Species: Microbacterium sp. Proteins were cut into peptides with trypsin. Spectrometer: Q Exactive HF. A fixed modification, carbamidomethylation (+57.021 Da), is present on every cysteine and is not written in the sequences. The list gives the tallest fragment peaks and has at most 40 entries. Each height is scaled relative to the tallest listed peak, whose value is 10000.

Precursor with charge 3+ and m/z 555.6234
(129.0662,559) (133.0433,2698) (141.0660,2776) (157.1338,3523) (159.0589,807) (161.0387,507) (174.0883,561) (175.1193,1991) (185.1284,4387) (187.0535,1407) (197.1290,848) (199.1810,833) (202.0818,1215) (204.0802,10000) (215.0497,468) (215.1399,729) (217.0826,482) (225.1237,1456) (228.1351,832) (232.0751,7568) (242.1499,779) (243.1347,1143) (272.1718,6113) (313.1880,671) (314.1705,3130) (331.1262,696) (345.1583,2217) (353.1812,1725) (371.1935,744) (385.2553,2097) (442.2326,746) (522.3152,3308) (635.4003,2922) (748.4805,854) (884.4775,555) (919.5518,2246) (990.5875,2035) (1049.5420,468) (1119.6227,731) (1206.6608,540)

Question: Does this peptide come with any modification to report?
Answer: None.

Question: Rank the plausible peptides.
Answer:
* CAINSEAGNILHIPR 0.99

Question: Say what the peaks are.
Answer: 129.0662 internal-AG, 133.0433 a1, 157.1338 internal-AI-28, 174.0883 internal-NS-28, 175.1193 y1, 185.1284 internal-AI, 202.0818 internal-NS, 204.0802 a2, 217.0826 internal-SE, 228.1351 internal-IN, 232.0751 b2, 272.1718 y2, 331.1262 internal-NSE, 345.1583 b3, 385.2553 y3, 522.3152 y4, 635.4003 y5, 748.4805 y6, 919.5518 y8, 990.5875 y9, 1119.6227 y10, 1206.6608 y11

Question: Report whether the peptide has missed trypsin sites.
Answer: Missed sites: 0.

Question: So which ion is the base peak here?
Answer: The identity of the m/z 204.0802 peak is a2: the first 2 residues (CA), charge 1+, minus CO.

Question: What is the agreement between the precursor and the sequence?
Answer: Since the calculated m/z is 555.6228, the error works out to +1.2 ppm.

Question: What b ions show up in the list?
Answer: b2 and b3.